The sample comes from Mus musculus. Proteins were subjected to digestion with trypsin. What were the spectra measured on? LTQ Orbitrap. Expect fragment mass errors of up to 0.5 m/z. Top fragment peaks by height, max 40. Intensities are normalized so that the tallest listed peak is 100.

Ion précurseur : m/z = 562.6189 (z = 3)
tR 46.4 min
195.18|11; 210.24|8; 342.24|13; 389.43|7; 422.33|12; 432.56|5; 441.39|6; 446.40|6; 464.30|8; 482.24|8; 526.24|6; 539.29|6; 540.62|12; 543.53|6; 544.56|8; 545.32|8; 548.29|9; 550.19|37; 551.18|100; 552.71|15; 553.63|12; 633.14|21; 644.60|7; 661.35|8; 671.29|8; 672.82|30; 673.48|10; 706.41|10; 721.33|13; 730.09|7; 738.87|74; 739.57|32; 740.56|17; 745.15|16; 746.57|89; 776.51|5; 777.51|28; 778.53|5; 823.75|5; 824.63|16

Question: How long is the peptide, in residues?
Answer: 16 residues in total.

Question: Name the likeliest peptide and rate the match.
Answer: GHFGPINSVAFHPDGK(+6)
Confidence: firm

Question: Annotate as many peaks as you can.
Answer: [(210.24, "y_2"), (422.33, "y_4"), (706.41, "y_6"), (777.51, "y_7"), (389.43, "y_7++"), (539.29, "y_10++"), (644.60, "y_12++"), (672.82, "y_13++"), (746.57, "y_14++"), (195.18, "b_2"), (342.24, "b_3"), (633.14, "b_12++"), (738.87, "b_14++"), (446.40, "b_9-H2O++"), (730.09, "b_14-H2O++"), (778.53, "y_7 isotope")]